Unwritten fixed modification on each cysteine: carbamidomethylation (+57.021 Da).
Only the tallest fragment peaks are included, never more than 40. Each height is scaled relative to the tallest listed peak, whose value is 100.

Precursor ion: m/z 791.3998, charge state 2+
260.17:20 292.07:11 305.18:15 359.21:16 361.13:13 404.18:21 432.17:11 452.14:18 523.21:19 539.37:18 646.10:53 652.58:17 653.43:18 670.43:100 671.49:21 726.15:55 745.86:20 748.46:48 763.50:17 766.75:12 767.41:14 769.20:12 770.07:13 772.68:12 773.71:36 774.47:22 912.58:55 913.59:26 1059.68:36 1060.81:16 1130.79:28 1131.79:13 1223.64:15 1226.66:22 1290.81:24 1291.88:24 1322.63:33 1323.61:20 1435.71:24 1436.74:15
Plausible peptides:
* MCCAFNKPTLVLK (0.99)
Mods: only the fixed ones
Molecular formula: C69H116N18O18S3
Monoisotopic mass: 1580.7877 Da
Backbone bonds with an ion: 9 of 12
From protein: Pentacotripeptide-repeat region of PRORP domain-containing protein (Tb08.4A8.560, Q57UW6)
Residues: 357-369
Species: Trypanosoma brucei
Measured neutral mass: 1580.785 Da
Peak assignments: 260.17 -> y2, 292.07 -> b2, 359.21 -> y3, 452.14 -> b3, 523.21 -> b4, 646.10 -> y11²⁺, 653.43 -> y6-NH3, 670.43 -> y6, 671.49 -> y6 iso1, 726.15 -> y12²⁺, 912.58 -> y8, 913.59 -> y8 iso1, 1059.68 -> y9, 1060.81 -> y9 iso1, 1130.79 -> y10, 1131.79 -> y10 iso1, 1223.64 -> b10, 1290.81 -> y11, 1291.88 -> y11 iso1, 1322.63 -> b11, 1323.61 -> b11 iso1, 1435.71 -> b12, 1436.74 -> b12 iso1

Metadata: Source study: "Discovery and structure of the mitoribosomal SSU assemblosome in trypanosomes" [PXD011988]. The material is from Trypanosoma brucei brucei TREU927. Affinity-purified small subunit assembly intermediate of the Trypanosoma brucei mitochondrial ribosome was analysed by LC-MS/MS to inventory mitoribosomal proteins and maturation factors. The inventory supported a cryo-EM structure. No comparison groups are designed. The sample: strain: TREU927; material: affinity-purified mitoribosomal small subunit assembly intermediate. Digest: trypsin. MS/MS acquired on LTQ Orbitrap Elite. Fragment masses are of low resolution, good to about 0.5 m/z.